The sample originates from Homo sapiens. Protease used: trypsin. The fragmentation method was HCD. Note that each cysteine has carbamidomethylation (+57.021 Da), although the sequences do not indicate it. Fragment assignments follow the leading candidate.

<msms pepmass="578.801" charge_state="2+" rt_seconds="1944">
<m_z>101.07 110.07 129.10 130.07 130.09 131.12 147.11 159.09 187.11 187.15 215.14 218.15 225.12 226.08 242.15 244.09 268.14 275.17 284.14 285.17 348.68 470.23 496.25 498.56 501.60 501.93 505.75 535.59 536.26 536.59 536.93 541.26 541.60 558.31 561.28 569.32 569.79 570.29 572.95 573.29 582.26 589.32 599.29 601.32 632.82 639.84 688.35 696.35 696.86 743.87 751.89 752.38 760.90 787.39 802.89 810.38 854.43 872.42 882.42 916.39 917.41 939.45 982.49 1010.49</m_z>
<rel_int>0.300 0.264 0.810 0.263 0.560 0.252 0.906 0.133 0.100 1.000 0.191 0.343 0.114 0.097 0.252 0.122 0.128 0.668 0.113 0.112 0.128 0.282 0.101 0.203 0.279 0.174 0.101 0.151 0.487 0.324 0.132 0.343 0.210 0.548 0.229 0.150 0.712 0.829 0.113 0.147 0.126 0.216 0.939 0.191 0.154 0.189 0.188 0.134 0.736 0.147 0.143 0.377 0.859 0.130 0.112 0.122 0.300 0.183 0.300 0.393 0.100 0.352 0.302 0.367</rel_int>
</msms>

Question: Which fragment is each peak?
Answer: [(147.11, "y1 +K"), (218.15, "y2 +A"), (275.17, "y3 +G"), (558.31, "y5 +PW"), (872.42, "y9"), (285.17, "b2 +QR"), (599.29, "b6"), (696.35, "b7 +P"), (348.68, "b7++"), (882.42, "b8 +W"), (939.45, "b9 +G"), (470.23, "b9++"), (1010.49, "b10 +A"), (505.75, "b10++"), (129.10, "y1-H2O"), (130.09, "y1-NH3"), (268.14, "b2-NH3"), (582.26, "b6-NH3"), (101.07, "a1"), (854.43, "a8"), (982.49, "a10"), (569.79, "prec-H2O++"), (570.29, "prec-NH3++"), (226.08, "int. GGE-H2O"), (244.09, "int. GGE"), (159.09, "Imm-W")]

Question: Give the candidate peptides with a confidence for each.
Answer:
1. QRAGGEPWGAK, 0.99